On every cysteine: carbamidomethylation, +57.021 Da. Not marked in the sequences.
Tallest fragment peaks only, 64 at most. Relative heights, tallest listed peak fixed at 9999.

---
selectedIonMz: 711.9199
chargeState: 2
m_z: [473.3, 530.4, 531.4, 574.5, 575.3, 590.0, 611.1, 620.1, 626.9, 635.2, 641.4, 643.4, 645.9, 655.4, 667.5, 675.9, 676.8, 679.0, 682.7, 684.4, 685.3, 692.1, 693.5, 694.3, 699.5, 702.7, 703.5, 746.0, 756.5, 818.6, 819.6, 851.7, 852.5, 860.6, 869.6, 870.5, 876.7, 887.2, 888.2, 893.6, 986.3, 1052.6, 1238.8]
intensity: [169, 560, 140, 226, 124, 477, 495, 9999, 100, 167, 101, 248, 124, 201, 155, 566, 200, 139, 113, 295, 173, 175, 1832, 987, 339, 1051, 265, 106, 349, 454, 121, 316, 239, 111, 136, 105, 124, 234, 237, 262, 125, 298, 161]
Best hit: LAPGNTLLIGGGLAR
Conf.: confident
Competing matches: nothing close
Calculated monoisotopic mass: 1421.8354 Da
Precursor error: -7.2 ppm
Bond coverage: 5 of 14
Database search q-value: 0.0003
Protein match: Uncharacterized protein (CHLRE_07g315400v5, A8I699)
Position in protein: 497-511
Taxon: Chlamydomonas reinhardtii
Explained peaks: {"530.4": "y6", "643.4": "y7", "756.5": "y8", "620.1": "y13++", "655.4": "y14++", "893.6": "b9", "702.7": "precursor-H2O++", "531.4": "y6 isotope"}

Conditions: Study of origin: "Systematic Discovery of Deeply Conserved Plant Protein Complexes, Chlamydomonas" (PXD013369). Taxonomy: Chlamydomonas reinhardtii. Sample details: run type: fraction series; strain: UTEX 2337 (cell wall-less); material: whole cells; extract: nuclear extract (CelLytic PN kit); method: size exclusion fractionation (BioSep-SEC-s4000), Orbitrap Fusion; fraction: 34. Proteolysis was carried out with trypsin. Expect fragment mass errors of up to 0.5 m/z.